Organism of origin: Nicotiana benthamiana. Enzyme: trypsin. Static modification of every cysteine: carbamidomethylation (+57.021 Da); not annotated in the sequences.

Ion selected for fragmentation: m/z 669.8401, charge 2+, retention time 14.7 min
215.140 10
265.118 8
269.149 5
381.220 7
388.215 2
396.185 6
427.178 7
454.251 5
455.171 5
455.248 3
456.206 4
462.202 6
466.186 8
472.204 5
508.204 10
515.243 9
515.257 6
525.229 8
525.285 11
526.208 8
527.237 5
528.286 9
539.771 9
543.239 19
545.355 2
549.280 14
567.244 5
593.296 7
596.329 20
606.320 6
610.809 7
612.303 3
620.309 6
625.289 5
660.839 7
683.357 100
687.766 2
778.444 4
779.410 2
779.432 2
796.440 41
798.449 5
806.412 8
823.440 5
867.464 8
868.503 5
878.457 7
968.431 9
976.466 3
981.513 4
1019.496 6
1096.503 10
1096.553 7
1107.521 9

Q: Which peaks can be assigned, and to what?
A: 454.251 is y4; 525.285 is y5; 596.329 is y6; 683.357 is y7; 796.440 is y8; 867.464 is y9; 981.513 is y10; 1096.553 is y11; 472.204 is b4; 543.239 is b5; 778.444 is y8-H2O; 779.410 is y8-NH3; 539.771 is y11-H2O^2; 455.171 is b4-NH3; 525.229 is b5-H2O; 526.208 is b5-NH3; 215.140 is a2; 515.243 is a5; 660.839 is p-H2O^2

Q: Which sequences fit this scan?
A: ELDNAISAAAHAR, probability 99%